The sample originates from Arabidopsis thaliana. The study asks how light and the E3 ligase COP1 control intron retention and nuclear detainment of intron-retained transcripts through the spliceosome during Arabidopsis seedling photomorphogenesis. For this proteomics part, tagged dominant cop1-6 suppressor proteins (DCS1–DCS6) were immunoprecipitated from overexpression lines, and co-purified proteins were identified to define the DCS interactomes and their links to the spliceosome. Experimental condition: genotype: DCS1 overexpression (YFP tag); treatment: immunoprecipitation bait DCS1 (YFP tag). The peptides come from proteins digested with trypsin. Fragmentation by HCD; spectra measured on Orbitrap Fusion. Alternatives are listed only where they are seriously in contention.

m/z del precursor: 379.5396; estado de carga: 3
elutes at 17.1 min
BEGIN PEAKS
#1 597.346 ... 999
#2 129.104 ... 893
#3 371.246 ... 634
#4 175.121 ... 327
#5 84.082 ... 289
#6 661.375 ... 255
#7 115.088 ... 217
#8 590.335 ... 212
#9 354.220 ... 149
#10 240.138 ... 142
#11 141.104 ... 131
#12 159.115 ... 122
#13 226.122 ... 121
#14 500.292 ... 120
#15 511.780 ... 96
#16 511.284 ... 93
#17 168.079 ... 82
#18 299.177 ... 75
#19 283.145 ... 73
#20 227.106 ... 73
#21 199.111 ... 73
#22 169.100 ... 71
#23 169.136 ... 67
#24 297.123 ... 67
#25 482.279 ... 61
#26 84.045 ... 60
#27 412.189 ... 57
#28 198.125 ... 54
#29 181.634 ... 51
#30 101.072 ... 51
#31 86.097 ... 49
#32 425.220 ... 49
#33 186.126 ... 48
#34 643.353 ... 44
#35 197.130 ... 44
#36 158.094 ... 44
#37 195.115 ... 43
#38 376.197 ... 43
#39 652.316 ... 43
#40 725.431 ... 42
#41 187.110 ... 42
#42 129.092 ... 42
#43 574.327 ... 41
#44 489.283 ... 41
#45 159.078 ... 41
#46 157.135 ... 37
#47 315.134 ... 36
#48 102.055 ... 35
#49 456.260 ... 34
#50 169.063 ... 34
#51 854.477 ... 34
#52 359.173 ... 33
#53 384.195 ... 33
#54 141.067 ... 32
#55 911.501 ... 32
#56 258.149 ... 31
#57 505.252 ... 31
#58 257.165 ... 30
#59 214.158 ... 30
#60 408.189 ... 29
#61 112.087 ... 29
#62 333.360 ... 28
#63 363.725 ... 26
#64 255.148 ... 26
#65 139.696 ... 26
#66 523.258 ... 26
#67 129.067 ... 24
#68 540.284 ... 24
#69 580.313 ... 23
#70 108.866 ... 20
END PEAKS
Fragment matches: y1 +R 175.121, y3 +PV 371.246, y3(2+) 186.126, y4 +E 500.292, y5 +P 597.346, y5(2+) 299.177, y6 +K 725.431, y7 +E 854.477, y8 +G 911.501, y8(2+) 456.260, b2 +PQ 226.122, b3 +G 283.145, b4 +E 412.189, b5 +K 540.284, y1-17 158.094, y2-17 257.165, y3-17 354.220, y4-18 482.279, y5-17 580.313, y9-18(2+) 511.284, y9-17(2+) 511.780, b5-17 523.258, a2 198.125, a3 255.148, a4 384.195, int. PV-28 169.136, int. PV 197.130, int. PE-28 199.111, int. PE 227.106, int. EK-18 240.138, int. EK 258.149, int. QGE-18 297.123, int. QGE 315.134, imm. E-18 84.045, imm. K-17 84.082, imm. Q 101.072, imm. E 102.055, imm. R-17 112.087
First choice: PQGEKPEPVR [99%]
Modified residues: none
Theoretical neutral mass: 1135.5986 Da
Precursor error: -1.4 ppm
Intensity explained: 60%
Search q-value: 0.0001
Neutral mass: 1135.597 Da
Order not fixed by the main ion series: P1-Q2, P8-V9